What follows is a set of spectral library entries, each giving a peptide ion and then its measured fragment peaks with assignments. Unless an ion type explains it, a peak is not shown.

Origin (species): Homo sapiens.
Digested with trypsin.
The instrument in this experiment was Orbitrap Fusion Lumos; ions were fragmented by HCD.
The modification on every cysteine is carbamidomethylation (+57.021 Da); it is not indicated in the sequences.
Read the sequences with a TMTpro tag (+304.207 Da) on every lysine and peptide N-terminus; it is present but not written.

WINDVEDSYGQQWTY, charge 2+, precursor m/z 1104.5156
136.076 405 Y immonium
159.091 364 W immonium
182.081 59 y1
186.087 192 internal GQ
257.124 71 internal QQ
260.139 73 internal WT-CO
270.124 92 internal WT-H2O
283.128 171 y2
288.134 187 internal WT
305.214 106 cleaved tag
314.146 111 internal GQQ
349.150 112 internal YGQ
463.299 121 a1
491.294 503 b1
579.256 82 y4-H2O
604.378 393 b2
718.420 167 b3
833.448 999 b4
932.516 528 b5
1033.564 62 a6
1061.557 365 b6
1176.584 504 b7
1245.606 282 b8-H2O
1263.616 304 b8
1264.619 373 b8 isotope
1398.684 81 a9
1399.688 124 a9 isotope
1408.668 143 b9-H2O
1409.671 204 b9-H2O isotope
1426.681 104 b9
1427.683 167 b9 isotope
1483.703 124 b10
1484.705 185 b10 isotope
1611.760 111 b11
1612.765 171 b11 isotope
How sure: firm